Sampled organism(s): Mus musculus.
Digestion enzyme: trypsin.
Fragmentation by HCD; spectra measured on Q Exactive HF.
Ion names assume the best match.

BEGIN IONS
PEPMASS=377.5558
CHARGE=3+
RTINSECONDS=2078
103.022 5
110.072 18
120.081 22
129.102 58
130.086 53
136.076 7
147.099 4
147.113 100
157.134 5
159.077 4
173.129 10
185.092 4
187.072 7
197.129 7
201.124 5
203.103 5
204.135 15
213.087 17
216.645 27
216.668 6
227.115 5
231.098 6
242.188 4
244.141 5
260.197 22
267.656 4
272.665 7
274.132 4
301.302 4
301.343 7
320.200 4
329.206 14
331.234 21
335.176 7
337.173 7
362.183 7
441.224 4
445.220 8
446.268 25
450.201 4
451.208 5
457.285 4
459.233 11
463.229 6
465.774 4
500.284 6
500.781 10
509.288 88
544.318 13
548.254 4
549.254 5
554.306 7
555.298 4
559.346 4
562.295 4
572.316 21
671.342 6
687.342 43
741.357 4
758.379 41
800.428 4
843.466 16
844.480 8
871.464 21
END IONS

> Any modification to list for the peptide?
Negative.

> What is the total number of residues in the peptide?
A total of 10 residues.

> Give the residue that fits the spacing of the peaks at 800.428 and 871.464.
Measured gap 71.036 versus residue mass 71.037: a match to alanine (A).

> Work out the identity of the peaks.
y1 (147.113) | y2 (260.197) | y3 (331.234) | y5 (559.346) | y8^2 (465.774) | y9^2 (509.288) | b2 (201.124) | b5 (572.316) | b7 (800.428) | b8 (871.464) | y1-H2O (129.102) | y1-NH3 (130.086) | y2-H2O (242.188) | y9-H2O^2 (500.284) | b5-H2O (554.306) | a2 (173.129) | a5 (544.318) | a8 (843.466) | internal DA-CO (159.077) | internal DA (187.072) | internal SR (244.141) | internal SRQS (459.233)

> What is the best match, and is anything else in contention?
ISRQSIDALK
Estimated confidence: 99%

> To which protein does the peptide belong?
Eukaryotic translation initiation factor 5B (Eif5b, Q05D44), residues 1182 to 1191.